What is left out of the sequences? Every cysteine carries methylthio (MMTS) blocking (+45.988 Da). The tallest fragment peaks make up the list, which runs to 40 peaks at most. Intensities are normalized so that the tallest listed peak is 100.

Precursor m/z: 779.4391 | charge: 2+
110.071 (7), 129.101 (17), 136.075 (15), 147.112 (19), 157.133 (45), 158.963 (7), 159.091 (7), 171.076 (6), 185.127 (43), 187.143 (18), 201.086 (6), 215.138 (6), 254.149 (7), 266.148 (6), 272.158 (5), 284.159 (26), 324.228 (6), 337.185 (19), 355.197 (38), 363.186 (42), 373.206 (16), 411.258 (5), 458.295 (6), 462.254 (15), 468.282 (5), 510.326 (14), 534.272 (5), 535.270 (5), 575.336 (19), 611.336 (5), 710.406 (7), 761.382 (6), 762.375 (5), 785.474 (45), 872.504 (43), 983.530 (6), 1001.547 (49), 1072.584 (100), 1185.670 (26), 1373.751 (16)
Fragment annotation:
129.10 y1-H2O
147.11 y1
157.13 a2
185.13 b2
187.14 TL-CO internal
201.09 AE internal
215.14 TL internal
254.15 b3-H2O
272.16 b3
324.23 PIL internal
355.20 b4-H2O
363.19 y3
373.21 b4
411.26 SPIL internal
462.25 y4
468.28 b5-H2O
510.33 PILVS internal
575.34 y5
785.47 y7
872.50 y8
983.53 b10
1001.55 y9
1072.58 y10
1185.67 y11
1373.75 y13
Top hit: ALSTLAESPILVSEK 99%
Chemical formula: C69H120N16O24
Mass error: -1.6 ppm
Species: Saccharomyces cerevisiae
Observed mass: 1556.864 Da

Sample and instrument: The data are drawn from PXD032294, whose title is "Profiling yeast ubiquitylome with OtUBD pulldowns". Sample source (organism): Saccharomyces cerevisiae. Recorded for this sample: material: whole cell lysate, affinity pulldown eluate; medium: YPD; time: mid-exponential phase. For digestion, trypsin was used. Analysis was carried out on Q Exactive.